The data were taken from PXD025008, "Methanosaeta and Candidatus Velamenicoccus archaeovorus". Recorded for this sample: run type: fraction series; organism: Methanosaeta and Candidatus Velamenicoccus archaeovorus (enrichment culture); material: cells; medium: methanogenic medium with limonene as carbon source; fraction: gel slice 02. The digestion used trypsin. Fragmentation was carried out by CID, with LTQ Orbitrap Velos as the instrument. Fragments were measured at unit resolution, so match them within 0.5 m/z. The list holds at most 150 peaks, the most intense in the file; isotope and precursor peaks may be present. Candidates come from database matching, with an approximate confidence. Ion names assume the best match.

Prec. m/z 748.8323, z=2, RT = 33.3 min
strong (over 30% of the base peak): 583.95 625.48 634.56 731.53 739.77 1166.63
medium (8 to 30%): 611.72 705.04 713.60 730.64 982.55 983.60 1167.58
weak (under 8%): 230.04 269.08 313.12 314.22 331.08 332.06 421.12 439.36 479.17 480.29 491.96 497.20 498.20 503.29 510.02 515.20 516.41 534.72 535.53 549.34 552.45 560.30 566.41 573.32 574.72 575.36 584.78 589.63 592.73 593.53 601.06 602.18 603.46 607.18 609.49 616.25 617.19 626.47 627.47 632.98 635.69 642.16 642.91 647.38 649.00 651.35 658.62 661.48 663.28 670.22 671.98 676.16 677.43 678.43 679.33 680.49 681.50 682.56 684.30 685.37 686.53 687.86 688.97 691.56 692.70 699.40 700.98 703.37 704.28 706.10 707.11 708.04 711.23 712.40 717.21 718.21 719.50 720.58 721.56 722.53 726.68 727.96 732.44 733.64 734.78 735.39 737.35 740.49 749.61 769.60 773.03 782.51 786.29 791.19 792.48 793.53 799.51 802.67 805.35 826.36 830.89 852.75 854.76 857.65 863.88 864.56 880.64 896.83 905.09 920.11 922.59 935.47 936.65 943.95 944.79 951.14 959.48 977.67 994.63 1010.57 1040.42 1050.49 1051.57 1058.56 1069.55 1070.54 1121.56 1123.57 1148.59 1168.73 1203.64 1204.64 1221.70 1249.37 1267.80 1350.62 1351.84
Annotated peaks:
* 230.04 = b2
* 313.12 = b3-H2O
* 331.08 = b3
* 497.20 = b5-H2O
* 515.20 = b5
* 583.95 = y10^2
* 625.48 = y11-H2O^2
* 634.56 = y11^2
* 739.77 = prec-H2O^2
* 982.55 = y8
* 983.60 = y8 isotope
* 1051.57 = y9-H2O
* 1058.56 = b10
* 1069.55 = y9
* 1070.54 = y9 isotope
* 1166.63 = y10
* 1167.58 = y10 isotope
* 1221.70 = b11
* 1350.62 = b12
Ranked matches:
* DNTPSPGM(ox)ELYEK [0.99]
Molecular formula: C63H97N15O25S; Error: -0.0 ppm; Backbone bonds with an ion: 7 of 12; Precursor neutral mass: 1495.650 Da; Stretches of unproven order: D1-N2, P6-L10